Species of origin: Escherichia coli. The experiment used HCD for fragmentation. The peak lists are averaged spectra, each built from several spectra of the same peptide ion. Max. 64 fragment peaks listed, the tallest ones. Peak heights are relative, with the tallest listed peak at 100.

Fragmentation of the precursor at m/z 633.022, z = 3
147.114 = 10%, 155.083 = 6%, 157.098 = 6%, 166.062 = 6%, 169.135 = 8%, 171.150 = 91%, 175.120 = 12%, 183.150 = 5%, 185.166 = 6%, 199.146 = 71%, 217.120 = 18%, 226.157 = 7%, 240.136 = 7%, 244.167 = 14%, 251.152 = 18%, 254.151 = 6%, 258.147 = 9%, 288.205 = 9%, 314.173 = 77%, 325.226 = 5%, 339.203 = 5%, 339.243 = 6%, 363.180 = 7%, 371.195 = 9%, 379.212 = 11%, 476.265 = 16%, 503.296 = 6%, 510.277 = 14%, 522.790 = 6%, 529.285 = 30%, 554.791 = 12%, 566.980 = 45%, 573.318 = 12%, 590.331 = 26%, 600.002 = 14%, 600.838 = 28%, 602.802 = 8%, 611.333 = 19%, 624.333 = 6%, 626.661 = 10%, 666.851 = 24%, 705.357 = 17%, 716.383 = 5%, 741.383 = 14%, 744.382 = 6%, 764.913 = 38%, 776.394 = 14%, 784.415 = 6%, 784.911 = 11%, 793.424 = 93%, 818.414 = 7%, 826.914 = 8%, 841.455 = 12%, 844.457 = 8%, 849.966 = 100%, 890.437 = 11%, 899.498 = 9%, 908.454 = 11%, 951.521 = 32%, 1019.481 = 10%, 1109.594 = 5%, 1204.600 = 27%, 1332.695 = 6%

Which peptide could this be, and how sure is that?
VVIGPVKGKENADSTLNR, 99%

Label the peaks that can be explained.
175.120: y(1), 503.296: y(4), 590.331: y(5), 705.357: y(6), 776.394: y(7), 890.437: y(8), 1019.481: y(9), 1204.600: y(11), 602.802: y(11)^2+, 1332.695: y(12), 666.851: y(12)^2+, 716.383: y(13)^2+, 764.913: y(14)^2+, 793.424: y(15)^2+, 529.285: y(15)^3+, 849.966: y(16)^2+, 566.980: y(16)^3+, 899.498: y(17)^2+, 600.002: y(17)^3+, 199.146: b(2), 784.415: y(15)-H2O^2+, 784.911: y(15)-NH3^2+, 841.455: y(16)-NH3^2+, 171.150: a(2), 155.083: internal-GP, 240.136: internal-KE-H2O, 254.151: internal-GPV, 258.147: internal-KE, 325.226: internal-PVK